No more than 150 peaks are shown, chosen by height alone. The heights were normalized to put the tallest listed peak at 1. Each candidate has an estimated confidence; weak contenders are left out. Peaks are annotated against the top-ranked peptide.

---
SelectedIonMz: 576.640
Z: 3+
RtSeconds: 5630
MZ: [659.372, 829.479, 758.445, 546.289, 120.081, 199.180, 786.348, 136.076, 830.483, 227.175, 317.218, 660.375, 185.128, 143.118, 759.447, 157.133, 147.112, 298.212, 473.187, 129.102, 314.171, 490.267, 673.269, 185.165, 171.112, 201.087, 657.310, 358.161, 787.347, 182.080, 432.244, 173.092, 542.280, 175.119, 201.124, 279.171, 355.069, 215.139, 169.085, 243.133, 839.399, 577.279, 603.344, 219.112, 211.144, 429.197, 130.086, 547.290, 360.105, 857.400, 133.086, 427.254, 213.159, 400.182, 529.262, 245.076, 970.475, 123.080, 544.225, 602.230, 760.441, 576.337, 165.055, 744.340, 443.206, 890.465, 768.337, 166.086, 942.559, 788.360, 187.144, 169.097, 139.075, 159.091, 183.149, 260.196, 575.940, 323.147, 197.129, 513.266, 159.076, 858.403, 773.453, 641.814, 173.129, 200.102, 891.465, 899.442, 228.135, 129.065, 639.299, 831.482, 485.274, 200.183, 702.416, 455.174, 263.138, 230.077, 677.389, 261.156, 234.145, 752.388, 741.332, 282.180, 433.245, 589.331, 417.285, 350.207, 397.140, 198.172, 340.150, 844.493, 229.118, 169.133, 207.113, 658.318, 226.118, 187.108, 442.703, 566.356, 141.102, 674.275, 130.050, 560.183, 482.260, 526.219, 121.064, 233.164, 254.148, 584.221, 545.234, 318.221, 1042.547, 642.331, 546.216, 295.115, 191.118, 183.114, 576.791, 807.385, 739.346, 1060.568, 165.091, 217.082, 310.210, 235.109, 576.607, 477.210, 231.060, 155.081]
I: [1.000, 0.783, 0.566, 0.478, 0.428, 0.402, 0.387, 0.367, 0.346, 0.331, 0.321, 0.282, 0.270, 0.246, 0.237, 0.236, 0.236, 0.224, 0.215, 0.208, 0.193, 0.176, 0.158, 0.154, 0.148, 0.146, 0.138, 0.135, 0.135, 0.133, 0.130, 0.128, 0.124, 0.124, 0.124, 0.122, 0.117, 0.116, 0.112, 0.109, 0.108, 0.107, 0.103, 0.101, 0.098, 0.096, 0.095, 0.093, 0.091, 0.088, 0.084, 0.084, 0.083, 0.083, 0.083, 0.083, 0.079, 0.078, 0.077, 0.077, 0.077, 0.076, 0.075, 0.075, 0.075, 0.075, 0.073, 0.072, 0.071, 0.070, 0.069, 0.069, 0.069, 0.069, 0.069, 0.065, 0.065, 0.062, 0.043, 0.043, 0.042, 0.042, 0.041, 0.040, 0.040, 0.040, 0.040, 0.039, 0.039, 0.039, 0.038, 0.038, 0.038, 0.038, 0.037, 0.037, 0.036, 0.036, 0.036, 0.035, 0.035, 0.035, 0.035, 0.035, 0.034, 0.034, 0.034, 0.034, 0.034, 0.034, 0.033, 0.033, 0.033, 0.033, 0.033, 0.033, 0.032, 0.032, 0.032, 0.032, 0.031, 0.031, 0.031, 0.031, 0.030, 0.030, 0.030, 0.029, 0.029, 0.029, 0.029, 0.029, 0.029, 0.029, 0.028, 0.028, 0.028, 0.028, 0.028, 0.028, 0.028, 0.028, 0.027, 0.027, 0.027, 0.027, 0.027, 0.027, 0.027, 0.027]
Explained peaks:
147.112,y1 +K
260.196,y2 +L
317.218,y3 +G
432.244,y4 +D
546.289,y5 +N
659.372,y6 +L
758.445,y7 +V
829.479,y8 +A
942.559,y9 +I
185.128,b2 +IA
314.171,b3 +E
427.254,b4 +L
542.280,b5 +D
657.310,b6 +D
786.348,b7 +E
899.442,b8 +I
970.475,b9 +A
129.102,y1-H2O
130.086,y1-NH3
529.262,y5-NH3
642.331,y12-H2O^2
639.299,b6-H2O
768.337,b7-H2O
157.133,a2
143.118,int(AV-CO)
171.112,int(AV)
173.092,int(AE-CO)
185.165,int(VL-CO)
201.087,int(AE)
201.124,int(LD-CO)
213.159,int(VL)
215.139,int(EL-CO)
217.082,int(DE-CO)
228.135,int(LN)
229.118,int(LD)
230.077,int(ND)
231.060,int(DD)
243.133,int(EL)
245.076,int(DE)
340.150,int(ELD-H2O)
358.161,int(ELD)
360.105,int(DDE)
400.182,int(LNDG)
429.197,int(AELD)
473.187,int(ELDD)
318.221,y3 13C
433.245,y4 13C
547.290,y5 13C
658.318,b6 13C
660.375,y6 13C
759.447,y7 13C
787.347,b7 13C
830.483,y8 13C
831.482,y8 13C2
Likeliest peptide: IAELDDEIAVLNDGLK [99%]
Calculated mass: 1726.8989 Da
Backbone bonds with an ion: 14 of 15
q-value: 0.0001

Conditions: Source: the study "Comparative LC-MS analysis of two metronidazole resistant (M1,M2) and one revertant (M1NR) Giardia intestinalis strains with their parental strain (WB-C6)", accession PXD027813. Taxonomy: Giardia lamblia ATCC 50803. Trophozoites grown to 80% confluence in TYI-S-33, PBS-washed pellets lysed in octyl glucopyranoside/6 M urea, reduced, alkylated, on-filter trypsin digest; label-free 150 min C18 reversed-phase gradient on Q Exactive Plus Orbitrap. The sample: material: trophozoite cells; medium: TYI-S-33; strain: WB-C6; genotype: parental, metronidazole sensitive. Peptides were produced with trypsin as the protease. MS instrument: Q Exactive Plus | fragmentation: HCD.